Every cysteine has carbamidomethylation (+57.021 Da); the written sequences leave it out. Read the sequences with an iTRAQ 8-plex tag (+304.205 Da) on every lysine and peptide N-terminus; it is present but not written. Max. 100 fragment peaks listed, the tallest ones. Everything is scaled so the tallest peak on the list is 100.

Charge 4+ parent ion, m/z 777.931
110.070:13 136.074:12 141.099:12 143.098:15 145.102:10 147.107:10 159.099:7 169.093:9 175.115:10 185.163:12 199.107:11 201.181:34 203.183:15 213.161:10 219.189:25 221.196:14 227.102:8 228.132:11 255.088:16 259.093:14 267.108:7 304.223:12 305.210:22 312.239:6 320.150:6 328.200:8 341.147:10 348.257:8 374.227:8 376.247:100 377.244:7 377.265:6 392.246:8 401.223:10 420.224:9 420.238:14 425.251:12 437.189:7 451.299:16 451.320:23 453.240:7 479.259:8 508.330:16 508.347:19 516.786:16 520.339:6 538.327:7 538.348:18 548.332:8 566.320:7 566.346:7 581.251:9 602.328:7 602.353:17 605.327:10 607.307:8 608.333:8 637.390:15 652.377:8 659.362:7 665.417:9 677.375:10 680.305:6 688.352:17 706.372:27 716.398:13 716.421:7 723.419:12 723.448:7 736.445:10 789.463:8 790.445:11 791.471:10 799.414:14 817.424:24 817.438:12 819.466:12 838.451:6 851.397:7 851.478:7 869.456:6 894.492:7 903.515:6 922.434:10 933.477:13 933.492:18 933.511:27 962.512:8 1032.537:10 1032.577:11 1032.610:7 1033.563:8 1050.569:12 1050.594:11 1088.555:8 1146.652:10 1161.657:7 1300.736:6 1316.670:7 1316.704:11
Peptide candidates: {"APENTPAGGGLLVVIVHEAQDVEGK": "90%"}
Matched intensity: 28% | Bond coverage: 11 of 24 | Species: Arachis hypogaea | Neutral mass: 3107.695 Da
Fragment assignments: 376.25 -> b1, 451.32 -> y1, 508.35 -> y2, 602.35 -> b3, 516.79 -> y7-H2O(2+), 637.39 -> y3, 799.41 -> b5-H2O, 110.07 -> imm. H, 716.40 -> b4, 1050.57 -> y7, 817.44 -> b5, 1032.58 -> y7-H2O, 1146.65 -> y20(2+), 341.15 -> internal PEN, 736.45 -> y4, 1033.56 -> y7-NH3, 962.51 -> y6-NH3, 348.26 -> a1, 479.26 -> internal IVHE, 851.48 -> y5, 1316.67 -> y9

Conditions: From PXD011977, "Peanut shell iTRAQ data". The biological material was derived from Arachis hypogaea. Conditions of this sample: run type: fraction series; material: shell; extract: high-pH reversed-phase peptide fraction; itraq channels: mixed treatment conditions. The proteins underwent trypsin digestion. The instrument used was TripleTOF 5600.